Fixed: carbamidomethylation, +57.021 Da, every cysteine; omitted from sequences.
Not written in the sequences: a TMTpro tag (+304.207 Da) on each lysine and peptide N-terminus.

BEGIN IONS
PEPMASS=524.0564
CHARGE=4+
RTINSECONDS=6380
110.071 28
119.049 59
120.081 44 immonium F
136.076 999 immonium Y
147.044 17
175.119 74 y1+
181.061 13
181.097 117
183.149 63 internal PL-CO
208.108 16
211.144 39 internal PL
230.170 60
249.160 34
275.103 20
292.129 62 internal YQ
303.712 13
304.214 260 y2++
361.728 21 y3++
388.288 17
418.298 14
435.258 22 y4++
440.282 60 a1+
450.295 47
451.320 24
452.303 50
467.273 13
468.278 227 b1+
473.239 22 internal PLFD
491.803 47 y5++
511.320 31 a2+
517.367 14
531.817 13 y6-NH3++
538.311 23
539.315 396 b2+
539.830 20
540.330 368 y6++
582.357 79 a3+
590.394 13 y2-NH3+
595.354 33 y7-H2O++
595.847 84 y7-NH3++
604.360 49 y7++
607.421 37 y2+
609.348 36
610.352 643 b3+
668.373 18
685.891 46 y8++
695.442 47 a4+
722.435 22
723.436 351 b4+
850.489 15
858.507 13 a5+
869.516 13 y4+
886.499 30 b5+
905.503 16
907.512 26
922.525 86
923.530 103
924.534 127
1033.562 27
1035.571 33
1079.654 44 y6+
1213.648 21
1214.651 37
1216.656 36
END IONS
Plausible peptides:
* YAALYQPLFDKR (99%)
PTMs: only the fixed ones | Monoisotopic mass: 2092.1966 Da | Mass error: -0.1 ppm | Intensity explained: 78% | Backbone bonds with an ion: 11 of 11 | Protein's organism: Homo sapiens | Measured neutral mass: 2092.196 Da

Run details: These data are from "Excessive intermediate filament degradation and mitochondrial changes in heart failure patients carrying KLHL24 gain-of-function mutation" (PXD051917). Species sampled: Homo sapiens. The protein sample was treated with trypsin for digestion. The mass spectrometer used was Orbitrap Exploris 480, with HCD as the fragmentation method.